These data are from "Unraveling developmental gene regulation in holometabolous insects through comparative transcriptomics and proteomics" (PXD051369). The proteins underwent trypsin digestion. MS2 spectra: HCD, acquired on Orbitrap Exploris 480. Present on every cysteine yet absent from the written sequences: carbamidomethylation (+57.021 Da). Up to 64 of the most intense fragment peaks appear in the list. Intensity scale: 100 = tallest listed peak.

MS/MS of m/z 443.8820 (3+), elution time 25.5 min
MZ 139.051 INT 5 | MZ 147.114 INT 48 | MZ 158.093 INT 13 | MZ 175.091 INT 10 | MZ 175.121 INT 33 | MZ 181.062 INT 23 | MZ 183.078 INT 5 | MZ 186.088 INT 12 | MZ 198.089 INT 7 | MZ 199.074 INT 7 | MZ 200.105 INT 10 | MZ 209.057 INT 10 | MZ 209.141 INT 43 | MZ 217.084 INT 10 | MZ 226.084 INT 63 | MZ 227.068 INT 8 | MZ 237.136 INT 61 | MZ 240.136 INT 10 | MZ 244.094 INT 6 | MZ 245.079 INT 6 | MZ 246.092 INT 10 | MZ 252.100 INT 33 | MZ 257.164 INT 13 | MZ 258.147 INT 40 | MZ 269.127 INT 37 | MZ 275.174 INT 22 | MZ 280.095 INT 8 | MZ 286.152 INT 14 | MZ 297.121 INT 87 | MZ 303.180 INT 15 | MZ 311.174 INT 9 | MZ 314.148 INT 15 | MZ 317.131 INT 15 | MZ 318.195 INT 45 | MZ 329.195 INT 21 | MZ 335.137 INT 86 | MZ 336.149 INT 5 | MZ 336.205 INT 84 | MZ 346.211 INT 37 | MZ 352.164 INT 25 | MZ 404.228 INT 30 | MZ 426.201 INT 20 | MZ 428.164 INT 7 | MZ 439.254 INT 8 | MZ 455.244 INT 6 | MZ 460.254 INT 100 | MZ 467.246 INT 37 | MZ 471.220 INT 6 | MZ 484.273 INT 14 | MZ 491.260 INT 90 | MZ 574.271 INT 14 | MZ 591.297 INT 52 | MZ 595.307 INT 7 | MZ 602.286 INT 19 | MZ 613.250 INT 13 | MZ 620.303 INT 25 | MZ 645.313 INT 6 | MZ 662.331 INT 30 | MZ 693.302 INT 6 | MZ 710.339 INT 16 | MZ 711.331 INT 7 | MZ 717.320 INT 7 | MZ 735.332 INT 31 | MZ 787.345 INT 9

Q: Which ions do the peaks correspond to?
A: 175.121: y1 +R, 303.180: y2 +Q, 404.228: y3 +T, 491.260: y4 +S, 620.303: y5 +E, 735.332: y6 +D, 237.136: b2 +HV, 336.205: b3 +V, 467.246: b4 +M, 595.307: b5 +Q, 710.339: b6 +D, 158.093: y1-NH3, 286.152: y2-NH3, 717.320: y6-H2O, 318.195: b3-H2O, 693.302: b6-NH3, 209.141: a2, 439.254: a4

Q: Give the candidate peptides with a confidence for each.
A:
#1 HVVMQDESTQR (confidence 99%)